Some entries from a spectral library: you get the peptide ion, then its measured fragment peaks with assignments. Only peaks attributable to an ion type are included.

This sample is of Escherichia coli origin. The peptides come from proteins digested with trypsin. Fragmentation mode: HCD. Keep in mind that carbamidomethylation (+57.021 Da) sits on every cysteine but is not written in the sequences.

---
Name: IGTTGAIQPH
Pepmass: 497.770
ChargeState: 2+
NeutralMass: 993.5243
mz_values: [156.077, 171.113, 230.112, 235.119, 242.148, 253.129, 272.161, 343.197, 355.195, 363.175, 364.160, 381.188, 403.712, 432.222, 483.253, 494.274, 565.312, 622.331, 723.378, 824.418, 881.446]
intensity_values: [28, 24, 4, 25, 6, 100, 7, 4, 6, 9, 13, 10, 10, 23, 7, 10, 11, 49, 25, 6, 32]
annotation: ["y1", "b2", "internal TGA", "y2-H2O", "internal GAI", "y2", "b3", "internal TGAI", "b4-H2O", "y3-H2O", "y3-NH3", "y3", "y8-H2O 2+", "y9-H2O 2+", "b6-H2O", "y4", "y5", "y6", "y7", "y8", "y9"]
Match confidence: confident

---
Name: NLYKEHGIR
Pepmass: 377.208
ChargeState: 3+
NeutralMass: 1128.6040
mz_values: [158.093, 175.119, 200.139, 228.135, 241.645, 292.165, 297.159, 345.224, 361.700, 370.214, 371.208, 451.746, 482.284, 508.286, 611.326, 631.303, 722.392, 739.422]
intensity_values: [13, 100, 36, 3, 7, 4, 7, 11, 7, 17, 5, 50, 32, 9, 36, 5, 8, 17]
annotation: ["y1-NH3", "y1", "a2", "b2", "y4 2+", "internal YK", "y5-H2O 2+", "y3", "y6-NH3 2+", "y6 2+", "precursor-H2O 3+", "y7 2+", "y4", "y8 2+", "y5", "b5-NH3", "y6-NH3", "y6"]
Match confidence: confident